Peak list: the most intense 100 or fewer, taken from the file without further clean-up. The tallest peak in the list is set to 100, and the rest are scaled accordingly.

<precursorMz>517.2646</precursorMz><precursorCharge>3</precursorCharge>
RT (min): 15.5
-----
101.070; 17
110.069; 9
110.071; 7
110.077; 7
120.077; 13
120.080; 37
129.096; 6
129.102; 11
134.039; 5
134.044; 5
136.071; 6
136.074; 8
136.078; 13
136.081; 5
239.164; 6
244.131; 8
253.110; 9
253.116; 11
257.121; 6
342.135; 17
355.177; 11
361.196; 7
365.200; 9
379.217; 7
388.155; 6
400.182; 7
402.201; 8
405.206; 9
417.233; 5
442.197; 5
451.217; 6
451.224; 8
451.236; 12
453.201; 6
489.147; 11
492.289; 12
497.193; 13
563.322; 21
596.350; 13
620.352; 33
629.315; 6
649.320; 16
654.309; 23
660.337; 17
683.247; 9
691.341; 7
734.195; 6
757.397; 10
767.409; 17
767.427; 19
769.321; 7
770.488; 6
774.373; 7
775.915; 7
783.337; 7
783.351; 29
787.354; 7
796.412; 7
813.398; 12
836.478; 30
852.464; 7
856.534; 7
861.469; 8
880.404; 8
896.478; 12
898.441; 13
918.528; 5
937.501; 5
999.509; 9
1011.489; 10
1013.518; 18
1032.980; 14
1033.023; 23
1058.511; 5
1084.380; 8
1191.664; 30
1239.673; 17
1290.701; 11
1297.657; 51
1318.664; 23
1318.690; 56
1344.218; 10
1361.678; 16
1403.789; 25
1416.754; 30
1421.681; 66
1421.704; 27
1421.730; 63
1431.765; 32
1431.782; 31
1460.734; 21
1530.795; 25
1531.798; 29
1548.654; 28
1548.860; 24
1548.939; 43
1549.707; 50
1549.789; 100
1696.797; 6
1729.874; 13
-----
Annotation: 253.116 y2, 654.309 y6, 783.351 y7, 1058.511 y10, 379.217 b3, 492.289 b4, 563.322 b5, 620.352 b6, 767.427 b7, 896.478 b8, 1011.489 b9, 1297.657 b12, 649.320 b12++, 1460.734 b13, 361.196 b3-H2O, 402.201 int(DKSA), 101.070 Imm-Q, 110.071 Imm-H, 120.080 Imm-F, 136.074 Imm-Y
Ranked matches: {"HQLLAGFEDKSAYA": "very strong"}
Modifications: none
Elemental formula: C70H104N18O22
Theoretical neutral mass: 1548.7573 Da
Precursor mass error: +9.5 ppm
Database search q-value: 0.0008
From protein: Inosine triphosphate pyrophosphatase (ITPA, Q9BY32)
Position in protein: 101-114
Organism: Homo sapiens
Order not fixed by the main ion series: H1-L3, K10-A12

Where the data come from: The sample originates from Homo sapiens. Recorded for this sample: run type: fraction series; strain: IHW09061; material: HLA-homozygous B lymphoblastoid cells; medium: RPMI with 15% fetal bovine serum and sodium pyruvate; extract: HLA-DQ-bound peptides (SPVL3 antibody affinity eluate); fraction: RP-HPLC fraction 21. The samples were not digested with a protease. Acquisition was done on TripleTOF 5600.